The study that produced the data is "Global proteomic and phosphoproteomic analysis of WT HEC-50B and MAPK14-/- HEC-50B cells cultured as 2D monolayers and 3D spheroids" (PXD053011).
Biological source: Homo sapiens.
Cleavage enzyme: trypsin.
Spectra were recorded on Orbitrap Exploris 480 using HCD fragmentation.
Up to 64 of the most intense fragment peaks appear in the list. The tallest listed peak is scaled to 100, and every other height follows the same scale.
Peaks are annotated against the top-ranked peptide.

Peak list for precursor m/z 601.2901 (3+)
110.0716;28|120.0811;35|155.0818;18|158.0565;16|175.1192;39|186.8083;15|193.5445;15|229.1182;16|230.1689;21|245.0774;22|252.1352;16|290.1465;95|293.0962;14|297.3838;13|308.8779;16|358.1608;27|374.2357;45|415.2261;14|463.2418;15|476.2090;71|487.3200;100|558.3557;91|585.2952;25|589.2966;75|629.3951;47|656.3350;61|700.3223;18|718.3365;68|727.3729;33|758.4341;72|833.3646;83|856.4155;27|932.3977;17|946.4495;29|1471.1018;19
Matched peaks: {"487.3200": "b2-H3PO4", "290.1465": "y2", "558.3557": "b3-H3PO4", "833.3646": "y7", "589.2966": "y5", "758.4341": "b5-H3PO4", "476.2090": "y4", "718.3365": "y6", "656.3350": "b3", "629.3951": "b4-H3PO4", "175.1192": "y1", "727.3729": "b4", "946.4495": "y8", "358.1608": "ELD internal", "856.4155": "b5", "585.2952": "b2", "245.0774": "DE internal", "700.3223": "y6-H2O", "229.1182": "LD internal"}
Likeliest peptide: (tmtpro)-S(ph)IAAELDELADDR
P(correct): 99%
Theoretical neutral mass: 1800.8467 Da; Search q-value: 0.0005; From protein: Syntaxin-16 (STX16, O14662); Position in protein: 41-53; Protein's organism: Homo sapiens; Stretches of unproven order: S1-I2, A10-D11